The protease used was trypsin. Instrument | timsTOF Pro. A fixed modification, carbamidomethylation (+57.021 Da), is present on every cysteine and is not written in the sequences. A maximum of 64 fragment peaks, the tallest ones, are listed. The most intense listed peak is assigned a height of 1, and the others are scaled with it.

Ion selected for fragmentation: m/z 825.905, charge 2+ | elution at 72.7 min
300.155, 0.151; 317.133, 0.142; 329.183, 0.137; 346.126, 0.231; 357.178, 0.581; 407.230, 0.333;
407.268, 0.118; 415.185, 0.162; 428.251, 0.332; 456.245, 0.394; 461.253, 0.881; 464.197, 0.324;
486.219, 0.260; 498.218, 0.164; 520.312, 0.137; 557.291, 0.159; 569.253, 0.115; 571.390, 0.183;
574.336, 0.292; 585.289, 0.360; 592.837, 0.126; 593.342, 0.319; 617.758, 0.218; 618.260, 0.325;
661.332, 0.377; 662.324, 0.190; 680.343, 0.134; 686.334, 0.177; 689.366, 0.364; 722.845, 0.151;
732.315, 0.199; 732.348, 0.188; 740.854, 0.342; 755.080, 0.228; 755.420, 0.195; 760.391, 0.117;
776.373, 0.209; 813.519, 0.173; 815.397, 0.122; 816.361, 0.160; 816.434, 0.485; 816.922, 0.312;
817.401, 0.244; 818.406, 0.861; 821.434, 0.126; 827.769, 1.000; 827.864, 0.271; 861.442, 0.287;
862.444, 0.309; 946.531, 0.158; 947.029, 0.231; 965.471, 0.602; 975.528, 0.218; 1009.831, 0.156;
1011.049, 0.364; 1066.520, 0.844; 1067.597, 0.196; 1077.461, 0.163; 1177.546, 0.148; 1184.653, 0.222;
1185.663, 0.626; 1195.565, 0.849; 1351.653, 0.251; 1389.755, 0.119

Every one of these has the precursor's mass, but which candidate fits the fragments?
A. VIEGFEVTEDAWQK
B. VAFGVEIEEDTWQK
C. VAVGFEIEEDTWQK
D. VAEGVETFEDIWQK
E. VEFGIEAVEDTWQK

The answer is D. Matched b and y ions per candidate: 2 for A, 4 for B, 4 for C, 16 for D and 2 for E.

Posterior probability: 0.99
Annotated peaks: 300.155 -> b(3); 329.183 -> a(4); 357.178 -> b(4); 415.185 -> internal-EGVE; 428.251 -> a(5); 456.245 -> b(5); 461.253 -> y(3); 557.291 -> a(6); 574.336 -> y(4); 585.289 -> b(6); 686.334 -> b(7); 689.366 -> y(5); 732.348 -> y(12)-NH3²⁺; 740.854 -> y(12)²⁺; 776.373 -> y(13)²⁺; 815.397 -> b(8)-H2O; 817.401 -> precursor-NH3²⁺; 818.406 -> y(6); 965.471 -> y(7); 1066.520 -> y(8); 1077.461 -> b(10); 1177.546 -> y(9)-H2O; 1195.565 -> y(9); 1351.653 -> y(11)